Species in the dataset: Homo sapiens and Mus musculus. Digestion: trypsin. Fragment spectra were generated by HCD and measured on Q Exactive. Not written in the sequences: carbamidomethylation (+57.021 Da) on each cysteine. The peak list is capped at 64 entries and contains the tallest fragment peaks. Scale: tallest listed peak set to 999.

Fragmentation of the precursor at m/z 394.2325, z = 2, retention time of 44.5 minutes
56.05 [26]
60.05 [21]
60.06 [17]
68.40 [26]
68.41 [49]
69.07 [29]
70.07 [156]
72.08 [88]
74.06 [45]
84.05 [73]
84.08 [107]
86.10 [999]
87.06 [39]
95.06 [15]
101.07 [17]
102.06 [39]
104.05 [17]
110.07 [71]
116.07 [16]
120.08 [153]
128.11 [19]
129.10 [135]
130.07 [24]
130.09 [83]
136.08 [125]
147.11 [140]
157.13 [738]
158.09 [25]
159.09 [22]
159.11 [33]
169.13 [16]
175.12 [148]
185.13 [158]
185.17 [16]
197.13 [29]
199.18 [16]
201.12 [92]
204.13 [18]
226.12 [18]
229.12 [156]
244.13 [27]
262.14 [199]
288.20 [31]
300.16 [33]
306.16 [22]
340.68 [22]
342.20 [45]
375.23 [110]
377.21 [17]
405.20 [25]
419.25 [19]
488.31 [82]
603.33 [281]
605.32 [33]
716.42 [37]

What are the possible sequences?
1. ALDLLDK (98%)

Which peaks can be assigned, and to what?
84.08: imm. K-NH3 | 86.10: imm. L/I | 129.10: y1-H2O | 130.09: y1-NH3 | 147.11: y1 | 157.13: a2 | 185.13: b2 | 201.12: internal LD-CO | 229.12: internal LD | 244.13: y2-H2O | 262.14: y2 | 300.16: b3 | 342.20: internal LDL | 375.23: y3 | 488.31: y4 | 603.33: y5 | 716.42: y6

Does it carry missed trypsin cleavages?
Zero missed sites.